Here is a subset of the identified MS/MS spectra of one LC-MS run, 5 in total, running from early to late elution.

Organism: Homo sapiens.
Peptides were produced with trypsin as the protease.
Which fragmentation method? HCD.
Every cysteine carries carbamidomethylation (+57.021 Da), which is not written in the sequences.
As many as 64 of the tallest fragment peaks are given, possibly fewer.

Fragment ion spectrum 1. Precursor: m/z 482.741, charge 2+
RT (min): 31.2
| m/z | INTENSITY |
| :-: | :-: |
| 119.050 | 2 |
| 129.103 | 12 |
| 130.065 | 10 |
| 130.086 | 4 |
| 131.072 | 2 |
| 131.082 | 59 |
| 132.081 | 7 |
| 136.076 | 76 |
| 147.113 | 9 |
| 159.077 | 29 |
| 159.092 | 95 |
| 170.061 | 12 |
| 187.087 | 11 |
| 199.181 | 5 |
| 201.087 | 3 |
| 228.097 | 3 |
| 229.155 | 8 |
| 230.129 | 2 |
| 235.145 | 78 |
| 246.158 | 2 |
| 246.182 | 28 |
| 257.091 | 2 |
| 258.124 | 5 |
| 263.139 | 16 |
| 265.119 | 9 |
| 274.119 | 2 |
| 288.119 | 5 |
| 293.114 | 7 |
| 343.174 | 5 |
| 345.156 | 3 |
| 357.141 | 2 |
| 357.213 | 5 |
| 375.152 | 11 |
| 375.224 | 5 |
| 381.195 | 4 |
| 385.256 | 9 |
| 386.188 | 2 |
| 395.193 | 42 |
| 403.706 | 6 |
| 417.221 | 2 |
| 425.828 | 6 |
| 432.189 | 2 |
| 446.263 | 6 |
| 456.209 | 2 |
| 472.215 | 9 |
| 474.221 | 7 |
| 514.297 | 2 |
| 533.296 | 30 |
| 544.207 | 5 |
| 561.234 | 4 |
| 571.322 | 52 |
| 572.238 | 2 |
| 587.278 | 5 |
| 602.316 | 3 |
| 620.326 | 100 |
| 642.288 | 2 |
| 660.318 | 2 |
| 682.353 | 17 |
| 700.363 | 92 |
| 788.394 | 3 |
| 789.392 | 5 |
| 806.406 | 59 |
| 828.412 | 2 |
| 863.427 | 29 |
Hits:
* SAWSSAQ(+0.98)VK - 99%
Peak labels: [(129.103, "y1-H2O"), (130.086, "y1-NH3"), (131.082, "a2"), (147.113, "y1"), (159.077, "b2"), (159.092, "imm. W"), (201.087, "internal AQ(+0.98)"), (229.155, "y2-NH3"), (230.129, "internal AW-CO"), (246.182, "y2"), (258.124, "internal AW"), (274.119, "internal WS"), (288.119, "internal SAQ(+0.98)"), (345.156, "b3"), (357.213, "y3-H2O"), (375.152, "internal SSAQ(+0.98)"), (375.224, "y3"), (395.193, "y7-NH3^2"), (403.706, "y7^2"), (432.189, "b4"), (446.263, "y4"), (533.296, "y5"), (602.316, "y6-H2O"), (620.326, "y6"), (788.394, "y7-H2O"), (806.406, "y7")]

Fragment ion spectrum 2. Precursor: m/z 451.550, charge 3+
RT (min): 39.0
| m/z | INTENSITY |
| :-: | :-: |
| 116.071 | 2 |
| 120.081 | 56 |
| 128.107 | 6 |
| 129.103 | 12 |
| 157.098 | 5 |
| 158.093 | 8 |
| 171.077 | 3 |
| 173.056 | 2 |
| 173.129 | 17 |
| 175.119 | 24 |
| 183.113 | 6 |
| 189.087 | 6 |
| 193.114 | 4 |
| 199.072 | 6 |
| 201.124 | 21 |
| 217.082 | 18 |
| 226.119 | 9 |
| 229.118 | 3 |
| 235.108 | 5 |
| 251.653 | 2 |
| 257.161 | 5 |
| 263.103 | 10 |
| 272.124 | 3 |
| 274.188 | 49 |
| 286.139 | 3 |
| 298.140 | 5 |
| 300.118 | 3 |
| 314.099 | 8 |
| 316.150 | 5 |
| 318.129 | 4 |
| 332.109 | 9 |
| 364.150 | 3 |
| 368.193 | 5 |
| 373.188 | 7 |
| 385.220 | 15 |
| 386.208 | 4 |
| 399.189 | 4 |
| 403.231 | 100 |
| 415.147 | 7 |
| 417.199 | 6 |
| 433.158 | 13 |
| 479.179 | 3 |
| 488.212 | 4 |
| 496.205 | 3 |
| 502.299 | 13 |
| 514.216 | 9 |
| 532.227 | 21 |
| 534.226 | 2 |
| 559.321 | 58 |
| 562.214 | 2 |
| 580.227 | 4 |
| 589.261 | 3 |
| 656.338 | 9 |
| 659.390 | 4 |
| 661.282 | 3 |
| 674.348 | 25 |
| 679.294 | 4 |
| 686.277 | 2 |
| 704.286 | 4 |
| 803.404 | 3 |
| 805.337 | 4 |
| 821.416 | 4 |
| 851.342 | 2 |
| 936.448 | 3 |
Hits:
* VTDTDFDGVEVR - 99%
Peak labels: [(120.081, "imm. F"), (129.103, "internal GV-CO"), (157.098, "internal GV"), (158.093, "y1-NH3"), (173.056, "internal DG"), (173.129, "a2"), (175.119, "y1"), (183.113, "b2-H2O"), (189.087, "internal TD-CO"), (193.114, "y3-H2O^2"), (199.072, "internal TD-H2O"), (201.124, "b2"), (217.082, "internal TD"), (229.118, "internal VE"), (235.108, "internal DF-CO"), (251.653, "y4^2"), (257.161, "y2-NH3"), (263.103, "internal DF"), (272.124, "internal DGV"), (274.188, "y2"), (286.139, "internal GVE"), (298.140, "b3-H2O"), (300.118, "internal TDT-H2O"), (314.099, "internal DTD-H2O"), (316.150, "b3"), (318.129, "internal TDT"), (332.109, "internal DTD"), (364.150, "internal TDF"), (385.220, "y3-H2O"), (386.208, "y3-NH3"), (399.189, "b4-H2O"), (403.231, "y3"), (417.199, "b4"), (433.158, "internal TDTD"), (479.179, "internal DTDF"), (502.299, "y4"), (514.216, "b5-H2O"), (532.227, "b5"), (559.321, "y5"), (656.338, "y6-H2O"), (661.282, "b6-H2O"), (674.348, "y6"), (679.294, "b6"), (803.404, "y7-H2O"), (821.416, "y7"), (851.342, "b8"), (936.448, "y8")]

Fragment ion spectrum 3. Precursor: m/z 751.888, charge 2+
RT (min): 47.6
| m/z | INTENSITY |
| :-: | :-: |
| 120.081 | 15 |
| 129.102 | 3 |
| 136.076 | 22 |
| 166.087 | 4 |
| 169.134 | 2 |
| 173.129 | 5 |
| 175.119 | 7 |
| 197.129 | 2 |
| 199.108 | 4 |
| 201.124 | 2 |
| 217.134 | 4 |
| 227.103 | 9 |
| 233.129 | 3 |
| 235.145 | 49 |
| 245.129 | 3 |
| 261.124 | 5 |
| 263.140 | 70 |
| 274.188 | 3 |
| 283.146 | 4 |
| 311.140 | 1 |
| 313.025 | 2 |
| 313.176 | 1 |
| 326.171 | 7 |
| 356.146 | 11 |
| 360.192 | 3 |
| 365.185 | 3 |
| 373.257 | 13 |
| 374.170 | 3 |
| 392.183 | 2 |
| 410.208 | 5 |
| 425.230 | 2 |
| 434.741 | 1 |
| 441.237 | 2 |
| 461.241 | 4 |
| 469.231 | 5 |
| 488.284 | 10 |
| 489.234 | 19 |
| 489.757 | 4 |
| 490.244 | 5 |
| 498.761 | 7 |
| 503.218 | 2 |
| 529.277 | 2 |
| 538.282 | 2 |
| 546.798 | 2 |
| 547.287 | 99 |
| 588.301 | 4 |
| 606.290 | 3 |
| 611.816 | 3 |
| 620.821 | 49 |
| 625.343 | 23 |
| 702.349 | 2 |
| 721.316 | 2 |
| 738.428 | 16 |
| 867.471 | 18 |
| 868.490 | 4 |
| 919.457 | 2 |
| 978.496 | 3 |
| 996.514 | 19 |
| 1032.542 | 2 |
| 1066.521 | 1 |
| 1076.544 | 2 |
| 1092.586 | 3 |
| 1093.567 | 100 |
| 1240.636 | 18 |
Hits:
* VYFPEQ(+0.98)IHDVVR - 99%
Peak labels: [(120.081, "imm. F"), (136.076, "imm. Y"), (175.119, "y1"), (199.108, "internal PE-CO"), (227.103, "internal PE"), (235.145, "a2"), (245.129, "b2-H2O"), (263.140, "b2"), (274.188, "y2"), (283.146, "internal YF-CO"), (311.140, "internal YF"), (356.146, "internal PEQ(+0.98)"), (373.257, "y3"), (374.170, "internal FPE"), (410.208, "b3"), (425.230, "y7-H2O^2"), (469.231, "internal PEQ(+0.98)I"), (488.284, "y4"), (489.757, "y8-H2O^2"), (490.244, "y8-NH3^2"), (498.761, "y8^2"), (503.218, "internal FPEQ(+0.98)"), (538.282, "y9-H2O^2"), (547.287, "y9^2"), (606.290, "b10-H2O^2"), (611.816, "y10-H2O^2"), (620.821, "y10^2"), (625.343, "y5"), (702.349, "y11^2"), (721.316, "internal PEQ(+0.98)IHD"), (738.428, "y6"), (867.471, "y7"), (978.496, "y8-H2O"), (996.514, "y8"), (1076.544, "y9-NH3"), (1093.567, "y9"), (1240.636, "y10")]

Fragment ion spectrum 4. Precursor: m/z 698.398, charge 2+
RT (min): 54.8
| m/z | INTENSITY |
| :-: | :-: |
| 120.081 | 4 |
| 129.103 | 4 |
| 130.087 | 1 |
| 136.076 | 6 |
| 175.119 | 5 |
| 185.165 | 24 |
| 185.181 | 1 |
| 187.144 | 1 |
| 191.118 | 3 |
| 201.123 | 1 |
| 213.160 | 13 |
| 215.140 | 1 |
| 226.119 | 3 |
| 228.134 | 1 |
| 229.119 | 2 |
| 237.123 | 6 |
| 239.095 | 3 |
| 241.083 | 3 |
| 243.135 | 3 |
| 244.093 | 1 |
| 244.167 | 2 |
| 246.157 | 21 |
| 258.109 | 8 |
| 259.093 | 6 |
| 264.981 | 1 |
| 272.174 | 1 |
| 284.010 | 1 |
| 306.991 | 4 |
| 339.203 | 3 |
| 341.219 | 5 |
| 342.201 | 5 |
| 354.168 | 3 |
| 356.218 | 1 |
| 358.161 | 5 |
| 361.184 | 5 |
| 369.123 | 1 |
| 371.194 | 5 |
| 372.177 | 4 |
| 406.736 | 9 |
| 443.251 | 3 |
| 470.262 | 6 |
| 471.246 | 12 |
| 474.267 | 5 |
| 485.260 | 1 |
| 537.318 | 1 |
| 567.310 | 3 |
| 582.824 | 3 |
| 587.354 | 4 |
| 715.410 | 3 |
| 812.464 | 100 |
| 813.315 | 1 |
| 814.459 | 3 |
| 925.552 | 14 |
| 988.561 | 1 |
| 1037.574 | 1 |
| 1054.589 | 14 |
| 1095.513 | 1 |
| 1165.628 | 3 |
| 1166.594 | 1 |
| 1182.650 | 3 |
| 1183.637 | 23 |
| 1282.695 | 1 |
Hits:
* IVQ(+0.98)ELPQLLDAR - 99%
Peak labels: [(175.119, "y1"), (185.165, "a2"), (201.123, "internal VQ(+0.98)-CO"), (213.160, "b2"), (215.140, "internal EL-CO"), (226.119, "internal PQ"), (229.119, "internal VQ(+0.98)"), (241.083, "internal Q(+0.98)E-H2O"), (243.135, "internal EL"), (246.157, "y2"), (259.093, "internal Q(+0.98)E"), (339.203, "internal LPQ"), (342.201, "b3"), (354.168, "internal Q(+0.98)EL-H2O"), (358.161, "internal VQ(+0.98)E"), (361.184, "y3"), (372.177, "internal Q(+0.98)EL"), (406.736, "y7^2"), (443.251, "a4"), (470.262, "internal QLLD"), (471.246, "b4"), (474.267, "y4"), (567.310, "b5-NH3"), (587.354, "y5"), (715.410, "y6"), (812.464, "y7"), (925.552, "y8"), (1037.574, "y9-NH3"), (1054.589, "y9"), (1165.628, "y10-H2O"), (1166.594, "y10-NH3"), (1183.637, "y10"), (1282.695, "y11")]

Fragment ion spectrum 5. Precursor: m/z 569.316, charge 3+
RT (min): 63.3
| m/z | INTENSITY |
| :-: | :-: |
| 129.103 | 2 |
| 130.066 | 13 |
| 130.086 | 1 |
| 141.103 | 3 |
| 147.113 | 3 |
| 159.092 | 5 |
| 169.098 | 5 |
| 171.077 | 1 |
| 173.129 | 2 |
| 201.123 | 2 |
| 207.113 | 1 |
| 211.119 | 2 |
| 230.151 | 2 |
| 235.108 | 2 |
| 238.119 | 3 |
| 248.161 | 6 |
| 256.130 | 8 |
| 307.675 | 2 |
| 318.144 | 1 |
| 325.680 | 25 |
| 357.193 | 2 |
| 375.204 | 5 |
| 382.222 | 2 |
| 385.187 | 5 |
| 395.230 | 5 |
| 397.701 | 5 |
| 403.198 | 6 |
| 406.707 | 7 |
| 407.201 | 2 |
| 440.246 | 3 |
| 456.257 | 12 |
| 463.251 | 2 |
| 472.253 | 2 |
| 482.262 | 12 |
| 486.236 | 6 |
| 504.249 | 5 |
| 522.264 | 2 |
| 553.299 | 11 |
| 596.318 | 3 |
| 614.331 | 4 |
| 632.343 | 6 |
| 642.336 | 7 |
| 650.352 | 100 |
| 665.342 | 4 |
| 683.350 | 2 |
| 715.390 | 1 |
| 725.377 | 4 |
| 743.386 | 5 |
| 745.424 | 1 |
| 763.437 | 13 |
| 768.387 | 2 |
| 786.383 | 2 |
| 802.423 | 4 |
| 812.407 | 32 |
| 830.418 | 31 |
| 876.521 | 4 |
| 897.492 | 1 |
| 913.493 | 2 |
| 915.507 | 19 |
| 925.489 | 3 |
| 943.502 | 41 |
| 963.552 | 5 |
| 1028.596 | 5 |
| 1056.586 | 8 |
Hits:
* ARLN(+0.98)WTSLLPASFTK - 99%
Peak labels: [(129.103, "y1-H2O"), (130.086, "y1-NH3"), (141.103, "internal PA-CO"), (147.113, "y1"), (159.092, "imm. W"), (169.098, "internal PA"), (173.129, "internal SL-CO"), (201.123, "internal SL"), (207.113, "internal SF-CO"), (211.119, "b2-NH3"), (230.151, "y2-H2O"), (235.108, "internal SF"), (238.119, "internal PAS-H2O"), (248.161, "y2"), (256.130, "internal PAS"), (325.680, "y6^2"), (382.222, "y7^2"), (395.230, "y3"), (403.198, "internal PASF"), (406.707, "b7-H2O^2"), (407.201, "b7-NH3^2"), (456.257, "b4"), (463.251, "b8-H2O^2"), (472.253, "b8^2"), (482.262, "y4"), (504.249, "internal PASFT"), (553.299, "y5"), (632.343, "y6-H2O"), (642.336, "b5"), (650.352, "y6"), (715.390, "a6"), (725.377, "b6-H2O"), (743.386, "b6"), (745.424, "y7-H2O"), (763.437, "y7"), (802.423, "a7"), (812.407, "b7-H2O"), (830.418, "b7"), (876.521, "y8"), (915.507, "a8"), (925.489, "b8-H2O"), (943.502, "b8"), (963.552, "y9"), (1028.596, "a9"), (1056.586, "b9")]